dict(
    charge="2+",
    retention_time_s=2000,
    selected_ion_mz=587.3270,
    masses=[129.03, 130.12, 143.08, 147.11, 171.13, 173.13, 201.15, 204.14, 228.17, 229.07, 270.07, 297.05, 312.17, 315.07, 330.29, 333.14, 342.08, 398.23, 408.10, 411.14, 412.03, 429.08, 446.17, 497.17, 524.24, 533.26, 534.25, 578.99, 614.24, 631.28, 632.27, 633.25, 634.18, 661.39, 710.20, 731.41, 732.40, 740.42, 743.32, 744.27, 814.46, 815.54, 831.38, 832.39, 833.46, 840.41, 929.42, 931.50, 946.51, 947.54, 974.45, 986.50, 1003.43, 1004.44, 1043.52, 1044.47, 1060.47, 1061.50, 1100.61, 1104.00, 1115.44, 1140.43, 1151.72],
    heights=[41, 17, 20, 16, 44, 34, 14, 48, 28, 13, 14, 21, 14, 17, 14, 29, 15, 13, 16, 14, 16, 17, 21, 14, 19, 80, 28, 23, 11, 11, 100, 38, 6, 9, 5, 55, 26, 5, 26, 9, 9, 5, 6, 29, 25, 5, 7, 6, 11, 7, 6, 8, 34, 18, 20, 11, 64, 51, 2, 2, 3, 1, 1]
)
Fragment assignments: y1+ +K (147.11) | y2+ +G (204.14) | y3+ +E (333.14) | y4+ +L (446.17) | y5+ +S (533.26) | y6+ +V (632.27) | y7+ +V (731.41) | y8+ +T (832.39) | y9+ +N (946.51) | y10+ +G (1003.43) | y11+ +G (1060.47) | b2+ +LG (171.13) | b3+ +G (228.17) | b4+ +N (342.08) | y1-H2O+ (129.03) | y3-H2O+ (315.07) | y6-H2O+ (614.24) | y8-H2O+ (814.46) | y9-NH3+ (929.42) | y10-NH3+ (986.50) | y11-NH3+ (1043.52) | b6-H2O+ (524.24) | b8-H2O+ (710.20) | a2+ (143.08) | y5+ isotope (534.25) | y6+ isotope (633.25) | y7+ isotope (732.40) | y9+ isotope (947.54) | y10+ isotope (1004.44) | y11-NH3+ isotope (1044.47) | y11+ isotope (1061.50)
Best hit: LGGNTVVSLEGK [99%]
Modified residues: none | Calculated mass: 1172.6401 Da | Intensity explained: 70% | Backbone bonds with an ion: 11 of 11 | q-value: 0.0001 | Residues the ladder does not order: none

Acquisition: Species sampled: Xenopus laevis. The sample: material: egg extract; extract: biotinylated H3.3 N-terminal tail peptide pull-down, streptavidin beads. Digested with trypsin. The mass spectrometer used was Orbitrap Fusion, with HCD as the fragmentation method. Fragment m/z values are accurate only to about 0.5.